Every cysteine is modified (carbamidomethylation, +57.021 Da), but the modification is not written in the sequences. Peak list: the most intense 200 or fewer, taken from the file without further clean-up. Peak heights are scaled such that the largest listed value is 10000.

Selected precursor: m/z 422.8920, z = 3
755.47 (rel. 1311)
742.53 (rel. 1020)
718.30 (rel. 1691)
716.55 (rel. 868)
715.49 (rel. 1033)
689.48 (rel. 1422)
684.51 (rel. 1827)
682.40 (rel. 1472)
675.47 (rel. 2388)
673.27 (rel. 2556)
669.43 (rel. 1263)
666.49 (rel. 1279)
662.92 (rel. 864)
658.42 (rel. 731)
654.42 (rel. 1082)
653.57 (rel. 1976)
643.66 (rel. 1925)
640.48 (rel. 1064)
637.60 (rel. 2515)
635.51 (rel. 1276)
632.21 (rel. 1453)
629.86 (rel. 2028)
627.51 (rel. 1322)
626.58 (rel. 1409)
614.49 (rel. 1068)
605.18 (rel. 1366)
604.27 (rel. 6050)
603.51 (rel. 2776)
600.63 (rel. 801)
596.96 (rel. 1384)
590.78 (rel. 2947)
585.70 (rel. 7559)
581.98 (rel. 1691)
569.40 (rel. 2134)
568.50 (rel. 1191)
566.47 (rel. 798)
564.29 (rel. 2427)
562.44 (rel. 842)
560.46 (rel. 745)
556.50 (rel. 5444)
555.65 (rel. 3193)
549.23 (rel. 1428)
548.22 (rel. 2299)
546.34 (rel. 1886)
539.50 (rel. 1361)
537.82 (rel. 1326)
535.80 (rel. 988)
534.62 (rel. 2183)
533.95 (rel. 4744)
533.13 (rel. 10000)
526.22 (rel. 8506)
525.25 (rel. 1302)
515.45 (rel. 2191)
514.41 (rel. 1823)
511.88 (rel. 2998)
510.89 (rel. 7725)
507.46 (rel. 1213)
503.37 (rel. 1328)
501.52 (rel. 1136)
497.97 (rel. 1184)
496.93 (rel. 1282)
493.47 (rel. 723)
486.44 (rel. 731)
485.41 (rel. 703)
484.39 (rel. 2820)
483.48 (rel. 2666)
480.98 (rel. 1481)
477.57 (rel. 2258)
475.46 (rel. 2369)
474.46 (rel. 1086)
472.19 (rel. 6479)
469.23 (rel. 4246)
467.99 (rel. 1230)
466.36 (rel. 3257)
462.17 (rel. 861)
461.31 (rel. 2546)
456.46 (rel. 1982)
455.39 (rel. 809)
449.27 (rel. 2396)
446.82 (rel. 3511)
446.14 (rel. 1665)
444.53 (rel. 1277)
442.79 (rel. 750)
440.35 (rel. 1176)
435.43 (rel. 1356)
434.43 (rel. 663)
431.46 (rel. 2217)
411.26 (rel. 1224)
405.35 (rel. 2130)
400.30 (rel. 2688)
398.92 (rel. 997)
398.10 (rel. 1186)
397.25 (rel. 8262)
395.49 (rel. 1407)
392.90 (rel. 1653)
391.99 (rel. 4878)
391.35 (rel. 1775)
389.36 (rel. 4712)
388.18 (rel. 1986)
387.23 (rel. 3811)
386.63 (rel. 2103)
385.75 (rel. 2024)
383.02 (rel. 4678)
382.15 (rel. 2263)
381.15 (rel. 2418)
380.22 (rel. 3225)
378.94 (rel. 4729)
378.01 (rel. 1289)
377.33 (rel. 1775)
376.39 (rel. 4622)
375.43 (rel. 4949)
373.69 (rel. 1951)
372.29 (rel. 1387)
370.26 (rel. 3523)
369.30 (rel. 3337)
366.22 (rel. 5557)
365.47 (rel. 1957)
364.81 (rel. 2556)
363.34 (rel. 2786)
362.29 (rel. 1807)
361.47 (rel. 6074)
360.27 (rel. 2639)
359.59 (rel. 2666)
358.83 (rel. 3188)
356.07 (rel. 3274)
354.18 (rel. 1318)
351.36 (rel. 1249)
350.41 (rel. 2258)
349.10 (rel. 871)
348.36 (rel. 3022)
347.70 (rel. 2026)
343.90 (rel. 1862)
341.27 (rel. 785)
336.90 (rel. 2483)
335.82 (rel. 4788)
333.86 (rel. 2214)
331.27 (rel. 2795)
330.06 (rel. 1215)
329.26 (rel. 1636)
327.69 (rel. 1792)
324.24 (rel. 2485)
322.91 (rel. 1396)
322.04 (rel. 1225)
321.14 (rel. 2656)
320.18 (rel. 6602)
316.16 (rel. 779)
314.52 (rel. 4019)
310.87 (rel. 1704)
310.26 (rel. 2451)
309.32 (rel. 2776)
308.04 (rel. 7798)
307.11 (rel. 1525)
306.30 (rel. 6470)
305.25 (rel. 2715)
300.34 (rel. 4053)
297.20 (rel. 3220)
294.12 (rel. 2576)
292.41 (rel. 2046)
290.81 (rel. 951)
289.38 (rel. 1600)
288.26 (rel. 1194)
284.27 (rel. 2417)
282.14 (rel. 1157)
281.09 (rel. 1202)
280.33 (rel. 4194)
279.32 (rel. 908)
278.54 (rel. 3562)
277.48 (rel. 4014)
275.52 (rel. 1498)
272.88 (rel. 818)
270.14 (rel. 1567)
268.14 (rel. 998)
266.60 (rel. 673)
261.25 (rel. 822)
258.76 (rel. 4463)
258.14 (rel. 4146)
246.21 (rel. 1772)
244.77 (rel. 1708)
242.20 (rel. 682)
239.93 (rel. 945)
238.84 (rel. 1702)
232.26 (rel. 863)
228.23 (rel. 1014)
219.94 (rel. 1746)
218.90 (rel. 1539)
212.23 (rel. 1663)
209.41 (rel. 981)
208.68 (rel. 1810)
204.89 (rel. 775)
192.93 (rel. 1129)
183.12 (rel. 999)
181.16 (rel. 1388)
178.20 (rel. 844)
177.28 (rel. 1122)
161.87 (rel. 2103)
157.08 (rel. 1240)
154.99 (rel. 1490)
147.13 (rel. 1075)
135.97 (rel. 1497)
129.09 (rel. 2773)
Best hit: VLKEAK[Acetyl]T[Phospho]EVK (confidence 0.65); [Acetyl]-VLKEAKT[Phospho]EVK (confidence 0.05)
The fragments leave the site open.
Labelled peaks (top candidate): 375.43 is y3, 446.82 is b7²⁺, 246.21 is y2, 147.13 is y1, 341.27 is b3, 266.60 is y6³⁺

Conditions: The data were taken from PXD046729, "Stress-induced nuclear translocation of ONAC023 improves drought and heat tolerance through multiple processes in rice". Sample organism: Oryza sativa. Spectrometer: LTQ Orbitrap Velos. Expect fragment mass errors of up to 0.5 m/z.